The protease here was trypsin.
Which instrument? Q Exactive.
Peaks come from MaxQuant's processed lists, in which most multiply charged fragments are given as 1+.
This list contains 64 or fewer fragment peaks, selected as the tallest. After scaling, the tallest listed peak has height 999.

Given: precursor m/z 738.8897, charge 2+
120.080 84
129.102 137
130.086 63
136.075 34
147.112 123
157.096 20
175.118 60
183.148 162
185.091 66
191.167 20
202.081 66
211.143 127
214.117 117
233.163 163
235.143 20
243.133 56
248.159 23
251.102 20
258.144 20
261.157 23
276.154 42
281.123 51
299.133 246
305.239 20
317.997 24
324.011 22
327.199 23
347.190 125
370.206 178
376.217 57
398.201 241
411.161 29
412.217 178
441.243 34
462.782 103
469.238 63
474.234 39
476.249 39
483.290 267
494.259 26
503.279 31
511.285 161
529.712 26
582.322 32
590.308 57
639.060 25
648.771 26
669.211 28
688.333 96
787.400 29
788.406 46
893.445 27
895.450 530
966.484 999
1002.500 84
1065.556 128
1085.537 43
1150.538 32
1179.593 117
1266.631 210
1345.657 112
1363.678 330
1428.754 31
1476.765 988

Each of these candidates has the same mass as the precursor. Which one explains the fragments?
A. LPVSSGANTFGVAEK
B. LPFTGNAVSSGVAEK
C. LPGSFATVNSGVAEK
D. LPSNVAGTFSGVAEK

Option: D; peptide: LPSNVAGTFSGVAEK. b and y ions matched: 7 for A, 8 for B, 8 for C and 15 for D.

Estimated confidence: near certain
Assignments: 120.080 -> immonium F, 129.102 -> y1-H2O, 130.086 -> y1-NH3, 147.112 -> y1, 157.096 -> internal-GV, 183.148 -> a2, 185.091 -> internal-PS, 202.081 -> internal-SN, 211.143 -> b2, 214.117 -> internal-NV, 258.144 -> y2-H2O, 276.154 -> y2, 281.123 -> internal-PSN-H2O, 299.133 -> internal-PSN, 347.190 -> y3, 398.201 -> internal-PSNV, 412.217 -> b4, 469.238 -> internal-PSNVA, 483.290 -> a5, 494.259 -> b5-NH3, 503.279 -> y5, 511.285 -> b5, 582.322 -> b6, 590.308 -> y6, 895.450 -> y9, 966.484 -> y10, 1065.556 -> y11, 1179.593 -> y12, 1266.631 -> y13, 1345.657 -> y14-H2O, 1363.678 -> y14, 1476.765 -> precursor